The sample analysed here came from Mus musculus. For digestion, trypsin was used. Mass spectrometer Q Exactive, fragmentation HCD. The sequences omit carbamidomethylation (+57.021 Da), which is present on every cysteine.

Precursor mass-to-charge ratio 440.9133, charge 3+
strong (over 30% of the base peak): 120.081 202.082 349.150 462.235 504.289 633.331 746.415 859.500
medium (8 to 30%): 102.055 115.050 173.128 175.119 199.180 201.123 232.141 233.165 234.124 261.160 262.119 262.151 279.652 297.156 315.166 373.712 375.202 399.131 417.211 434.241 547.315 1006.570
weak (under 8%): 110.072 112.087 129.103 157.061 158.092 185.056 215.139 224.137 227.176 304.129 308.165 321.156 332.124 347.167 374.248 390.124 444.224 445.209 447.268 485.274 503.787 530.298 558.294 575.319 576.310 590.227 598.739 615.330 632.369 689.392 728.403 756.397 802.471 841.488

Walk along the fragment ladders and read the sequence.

The precursor, m/z 440.9133 with charge state 3+, has neutral mass 1319.718 Da.

y ladder as read from the C-terminus, with water plus a proton (19.018) as the base:
y1 175.119: +156.101 = R
y2 262.151: +87.032 = S
y? 504.289: +242.138 = a gap consistent with E + L/I, or K + N
y? 633.331: +129.042 = E
y? 746.415: +113.084 = L/I
y? 859.500: +113.085 = L/I
y? 1006.570: +147.070 = F
From: last y ion; to: whole peptide (MH+); difference: 314.16 = a gap consistent with K + W, or Q + W

b series (read from the N-terminus; start 1.007, a proton):
b2 201.123: +200.116 = a gap consistent with L/I + S, or T + V
b3 315.166: +114.043 = N
b4 462.235: +147.069 = F
b5 575.319: +113.084 = L/I

Sequence with mass gaps: [gap 200.116]NFLLE[gap 242.138]SR. Read L as L or I.

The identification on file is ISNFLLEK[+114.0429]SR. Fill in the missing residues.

Gap 200.116 -> IS (200.116)
Gap 242.138 -> K[+114.0429] (242.138)
Its calculated mass is 1319.720 Da, and the precursor gives 1319.718.

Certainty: 99%
Assigned peaks: immonium E (102.055), immonium R-NH3 (112.087), immonium F (120.081), y(1)-NH3 (158.092), a(2) (173.128), y(1) (175.119), internal-LL-CO (199.180), b(2) (201.123), internal-SN (202.082), internal-LL (227.176), internal-FL-CO (233.165), internal-NF-CO (234.124), internal-FL (261.160), internal-NF (262.119), y(2) (262.151), b(3)-H2O (297.156), y(4)-H2O++ (308.165), b(3) (315.166), internal-SNF (349.150), y(5)++ (373.712), internal-NFL (375.202), a(4) (434.241), b(4)-H2O (444.224), b(4)-NH3 (445.209), b(4) (462.235), internal-LEK[+114.0429] (485.274), y(7)++ (503.787), y(3) (504.289), b(8)++ (530.298), b(5)-NH3 (558.294), b(5) (575.319), y(4) (633.331), y(5)-H2O (728.403), y(5) (746.415), y(6)-H2O (841.488), y(6) (859.500), y(7) (1006.570)